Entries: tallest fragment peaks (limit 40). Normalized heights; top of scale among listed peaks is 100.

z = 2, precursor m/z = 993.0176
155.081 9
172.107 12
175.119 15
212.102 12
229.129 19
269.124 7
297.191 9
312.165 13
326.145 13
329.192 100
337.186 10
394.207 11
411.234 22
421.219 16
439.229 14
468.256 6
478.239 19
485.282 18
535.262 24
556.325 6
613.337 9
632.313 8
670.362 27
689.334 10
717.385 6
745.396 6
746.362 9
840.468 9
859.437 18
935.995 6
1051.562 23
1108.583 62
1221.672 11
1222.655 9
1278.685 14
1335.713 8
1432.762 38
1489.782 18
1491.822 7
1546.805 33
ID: GGPGGLGGPGGLGGPGGLGGAGVPGR
Est. probability: 0.99
Modified residues: none
Elemental formula: C84H137N29O27
Monoisotopic mass: 1984.0239 Da
Precursor mass error: -1.6 ppm
Intensity explained: 87%
Bonds covered: 18 of 25
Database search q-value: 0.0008
Observed mass: 1984.021 Da
Termini: one end was not made by the enzyme
Residues the ladder does not order: G14-G16, G17-L18, G20-A21, G22-V23, P24-G25
Fragment annotation:
155.081 9 int GP
172.107 12 ?
175.119 15 y1
212.102 12 b3
229.129 19 ?
269.124 7 b4
297.191 9 ?
312.165 13 y3-NH3
326.145 13 b5
329.192 100 y3
337.186 10 ?
394.207 11 ?
411.234 22 y4-NH3
421.219 16 b6-H2O
439.229 14 b6
468.256 6 y5-NH3
478.239 19 b7-H2O
485.282 18 y5
535.262 24 b8-H2O
556.325 6 ?
613.337 9 y7
632.313 8 b9-H2O
670.362 27 y8
689.334 10 b10-H2O
717.385 6 ?
745.396 6 y19++
746.362 9 b11-H2O
840.468 9 y10
859.437 18 b12-H2O
935.995 6 y24++
1051.562 23 y13
1108.583 62 y14
1221.672 11 y15
1222.655 9 ?
1278.685 14 y16
1335.713 8 y17
1432.762 38 y18
1489.782 18 y19
1491.822 7 ?
1546.805 33 y20

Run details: Runs compare knockout and wild-type samples across two acquisition batches. The later batch pairs liver and lung samples from individual knockout and wild-type animals; the earlier batch splits samples into H and L groups. Cleaved with trypsin. Fragmentation: HCD.